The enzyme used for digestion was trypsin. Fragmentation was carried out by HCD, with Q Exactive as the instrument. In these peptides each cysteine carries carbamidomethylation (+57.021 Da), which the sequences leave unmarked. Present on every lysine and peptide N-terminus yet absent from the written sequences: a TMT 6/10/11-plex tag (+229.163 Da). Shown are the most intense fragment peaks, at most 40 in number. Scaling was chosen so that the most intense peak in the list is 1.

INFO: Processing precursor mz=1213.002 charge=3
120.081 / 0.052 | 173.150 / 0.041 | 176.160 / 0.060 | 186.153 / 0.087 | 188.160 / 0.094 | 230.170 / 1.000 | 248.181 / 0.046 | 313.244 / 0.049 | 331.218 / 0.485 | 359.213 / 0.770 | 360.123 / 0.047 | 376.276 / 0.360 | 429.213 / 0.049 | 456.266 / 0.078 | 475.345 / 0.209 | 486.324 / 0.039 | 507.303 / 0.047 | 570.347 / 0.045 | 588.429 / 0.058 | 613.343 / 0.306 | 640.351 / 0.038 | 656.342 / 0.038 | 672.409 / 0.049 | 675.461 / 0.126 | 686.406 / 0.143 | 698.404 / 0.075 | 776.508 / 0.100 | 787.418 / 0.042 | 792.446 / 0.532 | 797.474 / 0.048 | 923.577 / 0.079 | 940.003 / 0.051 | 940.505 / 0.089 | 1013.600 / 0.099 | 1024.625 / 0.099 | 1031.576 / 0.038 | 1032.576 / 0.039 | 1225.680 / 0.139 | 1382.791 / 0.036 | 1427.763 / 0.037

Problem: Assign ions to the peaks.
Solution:
376.28: y(1)
475.35: y(2)
588.43: y(3)
675.46: y(4)
776.51: y(5)
923.58: y(6)
1024.63: y(7)
359.21: b(1)
456.27: b(2)
640.35: b(4)
787.42: b(5)
686.41: b(8)^2+
792.45: b(10)^2+
331.22: a(1)
360.12: int DPM(+15.99)
429.21: int PPSF
486.32: int QK
570.35: int KPD
656.34: int PPSFVQ
698.40: int QKPD
120.08: immonium F
230.17: cleaved tag

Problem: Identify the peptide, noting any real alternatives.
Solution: EPPSFVQKPDPM(+15.99)DVLTGSNVTFTSIVK [0.99]